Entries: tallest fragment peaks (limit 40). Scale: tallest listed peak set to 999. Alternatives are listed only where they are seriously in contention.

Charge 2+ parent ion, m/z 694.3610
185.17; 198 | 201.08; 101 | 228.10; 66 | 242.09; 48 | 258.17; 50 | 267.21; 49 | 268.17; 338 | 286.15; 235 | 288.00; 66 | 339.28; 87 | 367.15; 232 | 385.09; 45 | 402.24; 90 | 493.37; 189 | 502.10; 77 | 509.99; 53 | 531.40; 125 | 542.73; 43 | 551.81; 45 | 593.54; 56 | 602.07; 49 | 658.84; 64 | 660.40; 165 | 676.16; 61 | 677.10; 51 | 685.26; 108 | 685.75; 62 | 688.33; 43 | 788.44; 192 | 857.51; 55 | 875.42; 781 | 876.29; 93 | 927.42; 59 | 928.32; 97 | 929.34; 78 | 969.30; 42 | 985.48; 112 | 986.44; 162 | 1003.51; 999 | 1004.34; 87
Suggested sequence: ALTVQSQEENLR (prob. 0.99)
PTMs: none | Explained intensity: 78% | Cleavages seen: 9 of 11 | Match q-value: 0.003 | From protein: Leukotriene A-4 hydrolase (Lta4h, P24527) | Location: 40-51 | Taxon: Mus musculus | Specificity: one end was not made by the enzyme | Residues whose order the peaks leave open: N10-R12
Interpreted peaks: 185.17: b2, 258.17: a3, 268.17: b3-H2O, 286.15: b3, 367.15: b4-H2O, 402.24: y3, 493.37: y8-H2O^2, 531.40: y4, 542.73: y9-H2O^2, 551.81: y9^2, 658.84: y11^2, 660.40: y5, 685.26: prec-H2O^2, 788.44: y6, 875.42: y7, 876.29: y7 M+1, 985.48: y8-H2O, 986.44: b9 or y8-NH3, 1003.51: y8, 1004.34: y8 M+1

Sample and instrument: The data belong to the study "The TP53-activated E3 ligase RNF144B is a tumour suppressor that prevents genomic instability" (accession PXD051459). The material is from Mus musculus. Experimental condition: material: oncogene-expressing (E1A, HRas G12V) mouse embryonic fibroblasts; genotype: control shRNA (Renilla); medium: DMEM with 10% FBS. Digestion enzyme: trypsin. Recorded with HCD fragmentation (instrument: Orbitrap Eclipse). Fragments were measured at unit resolution, so match them within 0.5 m/z.